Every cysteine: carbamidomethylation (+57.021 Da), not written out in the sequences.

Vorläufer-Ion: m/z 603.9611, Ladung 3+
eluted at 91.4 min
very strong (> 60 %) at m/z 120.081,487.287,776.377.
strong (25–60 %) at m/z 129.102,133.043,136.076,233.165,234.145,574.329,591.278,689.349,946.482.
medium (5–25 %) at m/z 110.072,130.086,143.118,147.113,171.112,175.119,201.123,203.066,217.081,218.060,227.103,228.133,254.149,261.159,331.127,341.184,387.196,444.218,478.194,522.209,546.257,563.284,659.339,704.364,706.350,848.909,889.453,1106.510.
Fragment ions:
120.081	imm F
129.102	y1-H2O
130.086	y1-NH3
133.043	imm C(cam)
143.118	int(GL-CO)
147.113	y1
171.112	int(GL)
201.123	int(LS)
203.066	int(SD)
217.081	int(SE)
218.060	int(CG)
228.133	int(NI)
233.165	a2
234.145	y2
254.149	int(PGV)
261.159	b2
331.127	int(SEN)
341.184	int(SPGV)
478.194	int(FSEN)
487.287	y5
563.284	a5
574.329	y6
591.278	b5
689.349	y7
704.364	b6
776.377	y8
848.909	y16++
889.453	y9
946.482	y10
1106.510	y11
Candidate sequences:
* IFSENICGLSDSPGVSK - 0.99
Modified residues: only the fixed ones | Monoisotopic mass: 1808.8615 Da | Mass error: +0.0 ppm | Intensity explained: 83% | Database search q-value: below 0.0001 | From protein: Myosin-binding protein C, fast-type (Mybpc2, Q5XKE0) | Position in protein: 1001-1017 | Species: Mus musculus | Residues the ladder does not order: S3-N5, P13-V15

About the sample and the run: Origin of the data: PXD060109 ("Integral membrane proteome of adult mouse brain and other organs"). The sample was taken from Mus musculus. Sample details: genotype: wild type; material: skeletal muscle; extract: integral membrane fraction (carbonate-extracted); time: adult. The digest was prepared with trypsin.